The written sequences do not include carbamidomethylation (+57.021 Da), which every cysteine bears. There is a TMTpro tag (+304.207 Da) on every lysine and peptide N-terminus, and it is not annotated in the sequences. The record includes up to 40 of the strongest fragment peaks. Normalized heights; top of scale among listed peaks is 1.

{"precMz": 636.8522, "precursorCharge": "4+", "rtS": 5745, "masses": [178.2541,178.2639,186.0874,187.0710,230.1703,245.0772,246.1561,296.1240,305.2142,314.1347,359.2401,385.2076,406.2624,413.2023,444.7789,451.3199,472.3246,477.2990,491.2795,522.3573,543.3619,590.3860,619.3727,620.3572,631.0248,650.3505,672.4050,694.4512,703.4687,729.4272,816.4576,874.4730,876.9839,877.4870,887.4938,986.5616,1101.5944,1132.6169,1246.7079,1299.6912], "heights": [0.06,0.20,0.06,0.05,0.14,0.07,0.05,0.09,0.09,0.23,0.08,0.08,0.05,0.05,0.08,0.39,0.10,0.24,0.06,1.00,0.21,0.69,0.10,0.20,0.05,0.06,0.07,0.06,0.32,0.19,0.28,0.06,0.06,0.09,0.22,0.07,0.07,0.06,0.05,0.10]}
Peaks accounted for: y2 +AR = 246.1561; y3 +L = 359.2401; y4 +L = 472.3246; y5 +A = 543.3619; y6 +E = 672.4050; y7 +G = 729.4272; y8 +S = 816.4576; y9 +A = 887.4938; y10 +V = 986.5616; y11 +D = 1101.5944; y13 +PT = 1299.6912; y13^2 = 650.3505; b1 +T = 406.2624; b2 +A = 477.2990; b3 +L = 590.3860; b4 +I = 703.4687; b8 = 1132.6169; int NA = 186.0874; int AD = 187.0710; int DE = 245.0772; int PTD-H2O = 296.1240; int PTD = 314.1347; int PTDV = 413.2023; whole tag = 305.2142
Potential peptides:
1. TALINADELPTDVASGEALLAR | 99%
Mods: only the fixed ones
Formula: C104[13C]7H187N27[15N]2O38
Theoretical neutral mass: 2543.3767 Da
Error: +1.2 ppm
Bonds covered: 16 of 21
Protein's organism: Mus musculus
Measured neutral mass: 2543.380 Da

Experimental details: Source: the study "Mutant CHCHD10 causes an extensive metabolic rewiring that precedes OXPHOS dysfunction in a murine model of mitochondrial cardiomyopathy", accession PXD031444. This sample is of Mus musculus origin. Peptides were generated by digestion with trypsin. MS2 spectra: HCD, acquired on Orbitrap Fusion Lumos.